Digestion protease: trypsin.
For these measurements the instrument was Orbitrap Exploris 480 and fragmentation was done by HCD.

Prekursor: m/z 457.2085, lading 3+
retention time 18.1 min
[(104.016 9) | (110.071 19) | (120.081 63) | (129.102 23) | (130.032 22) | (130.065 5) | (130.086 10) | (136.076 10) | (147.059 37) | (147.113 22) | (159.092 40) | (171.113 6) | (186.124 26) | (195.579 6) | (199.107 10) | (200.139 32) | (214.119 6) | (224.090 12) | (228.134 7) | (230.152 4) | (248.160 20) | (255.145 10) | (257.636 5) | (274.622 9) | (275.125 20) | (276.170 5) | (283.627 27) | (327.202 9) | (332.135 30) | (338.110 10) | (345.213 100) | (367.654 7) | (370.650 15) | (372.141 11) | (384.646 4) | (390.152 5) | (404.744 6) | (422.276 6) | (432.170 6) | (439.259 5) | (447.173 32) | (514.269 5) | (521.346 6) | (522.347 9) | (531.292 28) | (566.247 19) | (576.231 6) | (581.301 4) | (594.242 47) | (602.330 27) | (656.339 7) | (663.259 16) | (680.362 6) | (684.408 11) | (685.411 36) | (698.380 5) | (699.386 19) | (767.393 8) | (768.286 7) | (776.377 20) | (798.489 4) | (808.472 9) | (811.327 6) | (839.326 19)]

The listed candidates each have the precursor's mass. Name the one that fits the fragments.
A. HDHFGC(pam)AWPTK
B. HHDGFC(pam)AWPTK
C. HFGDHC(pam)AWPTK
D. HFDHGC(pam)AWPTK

The answer is HHDGFC(pam)AWPTK, option B.

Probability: 0.90
Assignments:
ion	m/z
y3	345.213
Imm-F	120.081
b5	594.242
Imm-W	159.092
b4	447.173
y4	531.292
y5	602.330
y1-H2O	129.102
y1	147.113
b2	275.125
y6	776.377
y2	248.160
b7	839.326
Imm-H	110.071
a5	566.247
b4++	224.090
b3-H2O	372.141
y1-NH3	130.086
int. PT	199.107
y3-H2O	327.202
b6	768.286
b3++	195.579
int. PT-CO	171.113
b5-H2O	576.231
a7	811.327
int. C(pam)AW	432.170
b3	390.152
y4-NH3++	257.636
y4-NH3	514.269
b6++	384.646
y2-H2O	230.152